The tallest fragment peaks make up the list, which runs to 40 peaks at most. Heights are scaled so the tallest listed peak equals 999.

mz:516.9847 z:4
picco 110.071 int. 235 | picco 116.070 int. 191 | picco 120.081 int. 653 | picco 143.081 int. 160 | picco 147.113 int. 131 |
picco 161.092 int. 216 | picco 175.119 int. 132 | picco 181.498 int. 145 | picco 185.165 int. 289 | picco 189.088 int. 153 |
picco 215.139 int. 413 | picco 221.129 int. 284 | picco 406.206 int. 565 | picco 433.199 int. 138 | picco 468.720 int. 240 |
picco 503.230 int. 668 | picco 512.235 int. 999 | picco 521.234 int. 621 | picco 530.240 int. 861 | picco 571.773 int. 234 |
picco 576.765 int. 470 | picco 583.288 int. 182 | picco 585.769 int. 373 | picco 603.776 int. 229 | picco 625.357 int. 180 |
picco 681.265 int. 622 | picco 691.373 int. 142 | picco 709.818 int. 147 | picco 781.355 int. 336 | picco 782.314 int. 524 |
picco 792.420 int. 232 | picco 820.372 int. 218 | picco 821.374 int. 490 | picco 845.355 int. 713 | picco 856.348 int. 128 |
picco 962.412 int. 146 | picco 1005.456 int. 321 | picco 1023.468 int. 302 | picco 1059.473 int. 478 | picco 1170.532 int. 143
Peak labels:
b11++ 512.235
imm. F 120.081
y6 681.265
y5 521.234
y4 406.206
y7 782.314
b12-H2O++ 576.765
LT internal 215.139
b12++ 585.769
b11-H2O 1005.456
b11 1023.468
b10++ 468.720
imm. H 110.071
b12 1170.532
b9++ 433.199
y1 175.119
Possible sequences:
  HGGDRPASSASFLTC(cam)DGSSR (very likely)
Mods: carbamidomethylation on C15; Chemical formula: C82H129N29O32S; Share of listed intensity explained: 49%; Bond coverage: 9 of 19; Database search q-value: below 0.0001; Residues whose order the peaks leave open: H1-S9, G17-S19

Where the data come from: Organism(s): Toxoplasma gondii ME49. The study asks how formin 1 (FRM1) in Toxoplasma gondii is positioned at the parasite apex and regulated during the switch from intracellular replication to motility. Proteins bound to beads, likely co-purifying with FRM1, were identified by mass spectrometry; this revealed a complex with a protein methyltransferase. Experimental condition: strain: ME49; extract: in-gel tryptic digest. Protein cleavage by trypsin. Mass spectrometer used: Orbitrap Eclipse.